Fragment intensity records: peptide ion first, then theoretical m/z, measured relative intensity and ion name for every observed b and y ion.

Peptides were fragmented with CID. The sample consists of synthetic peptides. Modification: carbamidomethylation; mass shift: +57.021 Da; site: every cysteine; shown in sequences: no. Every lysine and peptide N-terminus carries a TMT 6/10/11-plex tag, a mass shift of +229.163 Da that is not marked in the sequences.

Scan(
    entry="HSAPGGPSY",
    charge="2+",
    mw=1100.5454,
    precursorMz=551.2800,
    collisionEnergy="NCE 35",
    ms2={269.113: (2, "y(2)"), 366.166: (18, "y(3)"), 367.229: (6, "b(1)"), 417.227: (8, "b(7)^2"), 423.187: (7, "y(4)"), 454.261: (5, "b(2)"), 460.743: (43, "b(8)^2"), 480.209: (1, "y(5)"), 525.298: (100, "b(3)"), 577.262: (88, "y(6)"), 622.351: (2, "b(4)"), 648.299: (3, "y(7)"), 679.372: (10, "b(5)"), 735.331: (3, "y(8)"), 736.394: (35, "b(6)"), 920.479: (1, "b(8)")}
)

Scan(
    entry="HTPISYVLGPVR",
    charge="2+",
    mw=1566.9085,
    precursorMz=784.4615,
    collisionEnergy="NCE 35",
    ms2={367.229: (22, "b(1)"), 371.240: (1, "y(3)"), 428.262: (5, "y(4)"), 464.758: (2, "b(6)^2"), 468.277: (23, "b(2)"), 514.292: (2, "b(7)^2"), 541.346: (4, "y(5)"), 640.414: (5, "y(6)"), 647.871: (1, "b(10)^2"), 678.414: (5, "b(4)"), 697.406: (5, "b(11)^2"), 765.446: (4, "b(5)"), 803.477: (4, "y(7)"), 890.509: (9, "y(8)"), 928.509: (5, "b(6)"), 1003.594: (3, "y(9)"), 1027.577: (10, "b(7)"), 1100.646: (100, "y(10)"), 1140.661: (10, "b(8)"), 1197.683: (5, "b(9)"), 1201.694: (41, "y(11)"), 1393.804: (7, "b(11)")}
)

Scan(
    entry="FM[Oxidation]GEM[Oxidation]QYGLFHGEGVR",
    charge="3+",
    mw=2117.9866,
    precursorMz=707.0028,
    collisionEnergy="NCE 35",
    ms2={230.629: (5, "y(4)^2"), 327.670: (28, "y(6)^2"), 331.209: (26, "y(3)"), 377.239: (8, "b(1)"), 401.204: (21, "y(7)^2"), 457.746: (10, "y(8)^2"), 460.251: (13, "y(4)"), 486.257: (26, "y(9)^2"), 517.273: (97, "y(5)"), 524.274: (15, "b(2)"), 567.788: (26, "y(10)^2"), 581.295: (8, "b(3)"), 631.817: (5, "y(11)^2"), 654.332: (92, "y(6)"), 710.338: (15, "b(4)"), 769.856: (26, "y(13)^2"), 798.367: (10, "y(14)^2"), 801.400: (100, "y(7)"), 830.378: (15, "b(12)^2"), 857.373: (23, "b(5)"), 871.885: (3, "y(15)^2"), 894.900: (28, "b(13)^2"), 914.484: (21, "y(8)"), 923.411: (13, "b(14)^2"), 971.506: (87, "y(9)"), 972.945: (62, "b(15)^2"), 985.432: (33, "b(6)"), 1134.569: (21, "y(10)"), 1148.495: (8, "b(7)"), 1205.517: (15, "b(8)"), 1262.628: (3, "y(11)"), 1318.601: (10, "b(9)"), 1465.669: (8, "b(10)")}
)

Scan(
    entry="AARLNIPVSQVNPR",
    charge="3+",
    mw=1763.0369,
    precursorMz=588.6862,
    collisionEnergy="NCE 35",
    ms2={175.119: (3, "y(1)"), 264.676: (7, "b(3)^2"), 272.172: (9, "y(2)"), 301.207: (3, "b(1)"), 321.218: (2, "b(4)^2"), 372.244: (4, "b(2)"), 378.240: (30, "b(5)^2"), 386.215: (4, "y(3)"), 434.782: (19, "b(6)^2"), 448.751: (12, "y(8)^2"), 483.308: (13, "b(7)^2"), 485.283: (9, "y(4)"), 505.293: (3, "y(9)^2"), 528.346: (2, "b(3)"), 532.843: (22, "b(8)^2"), 562.315: (6, "y(10)^2"), 576.359: (11, "b(9)^2"), 613.342: (7, "y(5)"), 618.857: (1, "y(11)^2"), 640.388: (62, "b(10)^2"), 641.430: (7, "b(4)"), 689.922: (23, "b(11)^2"), 696.907: (1, "y(12)^2"), 700.374: (39, "y(6)"), 732.426: (9, "y(13)^2"), 746.943: (100, "b(12)^2"), 755.473: (6, "b(5)"), 795.470: (11, "b(13)^2"), 799.442: (13, "y(7)"), 868.557: (12, "b(6)"), 896.495: (81, "y(8)"), 1009.579: (5, "y(9)"), 1064.678: (3, "b(8)"), 1123.622: (2, "y(10)"), 1151.710: (1, "b(9)"), 1236.706: (3, "y(11)")}
)

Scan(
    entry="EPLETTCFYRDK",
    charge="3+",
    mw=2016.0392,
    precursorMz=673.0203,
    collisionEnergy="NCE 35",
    ms2={359.213: (38, "b(1)"), 376.276: (29, "y(1)"), 405.737: (2, "y(4)^2"), 456.266: (3, "b(2)"), 479.271: (4, "y(5)^2"), 491.303: (12, "y(2)"), 559.287: (6, "y(6)^2"), 569.350: (9, "b(3)"), 609.811: (4, "y(7)^2"), 647.404: (3, "y(3)"), 660.334: (23, "y(8)^2"), 698.392: (20, "b(4)"), 724.856: (7, "y(9)^2"), 763.879: (9, "b(10)^2"), 781.398: (5, "y(10)^2"), 799.440: (5, "b(5)"), 821.393: (42, "b(11)^2"), 829.924: (100, "y(11)^2"), 900.488: (4, "b(6)"), 957.536: (1, "y(5)"), 1060.518: (5, "b(7)"), 1117.566: (1, "y(6)"), 1207.587: (3, "b(8)"), 1218.614: (1, "y(7)"), 1319.661: (1, "y(8)")}
)

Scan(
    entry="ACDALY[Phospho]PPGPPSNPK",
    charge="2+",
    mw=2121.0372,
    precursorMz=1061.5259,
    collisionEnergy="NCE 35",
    ms2={376.276: (6, "y(1)"), 461.238: (2, "b(2)"), 463.269: (1, "y(7)^2"), 473.328: (15, "y(2)"), 560.322: (2, "y(9)^2"), 576.265: (25, "b(3)"), 587.371: (3, "y(3)"), 647.302: (12, "b(4)"), 674.403: (1, "y(4)"), 681.836: (1, "y(10)^2"), 760.386: (14, "b(5)"), 771.456: (3, "y(5)"), 773.897: (1, "y(12)^2"), 831.411: (1, "y(13)^2"), 868.509: (16, "y(6)"), 925.530: (15, "y(7)"), 1003.416: (100, "b(6)"), 1022.583: (22, "y(8)"), 1100.469: (3, "b(7)"), 1119.636: (85, "y(9)"), 1254.543: (9, "b(9)"), 1351.595: (1, "b(10)"), 1362.666: (8, "y(10)"), 1448.648: (2, "b(11)"), 1475.750: (3, "y(11)"), 1546.787: (11, "y(12)"), 1649.723: (4, "b(13)"), 1746.776: (1, "b(14)")}
)

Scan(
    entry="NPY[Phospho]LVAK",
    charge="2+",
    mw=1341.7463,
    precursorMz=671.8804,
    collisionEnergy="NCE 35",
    ms2={344.213: (84, "b(1)"), 376.276: (10, "y(1)"), 447.313: (9, "y(2)"), 500.278: (9, "y(6)^2"), 546.381: (3, "y(3)"), 659.465: (2, "y(4)"), 797.380: (1, "b(4)"), 896.448: (4, "b(5)"), 902.495: (6, "y(5)"), 967.485: (5, "b(6)"), 999.548: (100, "y(6)")}
)

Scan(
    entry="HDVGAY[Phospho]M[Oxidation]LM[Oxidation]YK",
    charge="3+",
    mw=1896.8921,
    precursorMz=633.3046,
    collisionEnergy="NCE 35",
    ms2={319.677: (2, "b(4)^2"), 343.691: (6, "y(3)^2"), 367.229: (3, "b(1)"), 376.276: (51, "y(1)"), 400.233: (7, "y(4)^2"), 473.751: (6, "y(5)^2"), 476.710: (28, "b(6)^2"), 482.256: (6, "b(2)"), 539.339: (83, "y(2)"), 550.228: (83, "b(7)^2"), 581.324: (10, "b(3)"), 595.265: (9, "y(6)^2"), 606.770: (72, "b(8)^2"), 638.346: (2, "b(4)"), 659.295: (7, "y(8)^2"), 680.287: (100, "b(9)^2"), 686.374: (42, "y(3)"), 708.829: (4, "y(9)^2"), 709.383: (15, "b(5)"), 761.819: (31, "b(10)^2"), 766.342: (1, "y(10)^2"), 799.459: (13, "y(4)"), 946.494: (2, "y(5)"), 952.413: (8, "b(6)"), 1099.448: (6, "b(7)"), 1212.532: (4, "b(8)")}
)

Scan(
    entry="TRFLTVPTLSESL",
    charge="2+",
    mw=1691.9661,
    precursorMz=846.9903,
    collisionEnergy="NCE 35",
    ms2={435.209: (1, "y(4)"), 474.297: (7, "b(6)^2"), 487.319: (2, "b(2)"), 522.824: (5, "b(7)^2"), 548.293: (2, "y(5)"), 573.348: (19, "b(8)^2"), 629.890: (32, "b(9)^2"), 634.387: (3, "b(3)"), 673.406: (40, "b(10)^2"), 737.927: (100, "b(11)^2"), 746.393: (50, "y(7)"), 747.471: (27, "b(4)"), 781.443: (72, "b(12)^2"), 848.519: (2, "b(5)"), 946.509: (4, "y(9)"), 947.588: (87, "b(6)"), 1145.688: (9, "b(8)"), 1258.772: (12, "b(9)"), 1345.804: (4, "b(10)"), 1362.763: (2, "y(12)"), 1474.847: (4, "b(11)")}
)

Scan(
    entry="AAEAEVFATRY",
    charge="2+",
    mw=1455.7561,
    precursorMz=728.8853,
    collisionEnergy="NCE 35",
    ms2={301.207: (25, "b(1)"), 329.171: (3, "y(5)^2"), 338.182: (3, "y(2)"), 372.244: (25, "b(2)"), 439.230: (4, "y(3)"), 443.227: (18, "y(7)^2"), 478.745: (1, "y(8)^2"), 501.287: (5, "b(3)"), 510.267: (10, "y(4)"), 543.267: (1, "y(9)^2"), 572.324: (42, "b(4)"), 578.785: (3, "y(10)^2"), 638.348: (94, "b(10)^2"), 657.336: (22, "y(5)"), 701.367: (100, "b(5)"), 756.404: (48, "y(6)"), 800.435: (85, "b(6)"), 885.446: (37, "y(7)"), 947.504: (42, "b(7)"), 956.484: (5, "y(8)"), 1018.541: (28, "b(8)"), 1085.526: (29, "y(9)"), 1119.588: (10, "b(9)"), 1156.563: (41, "y(10)")}
)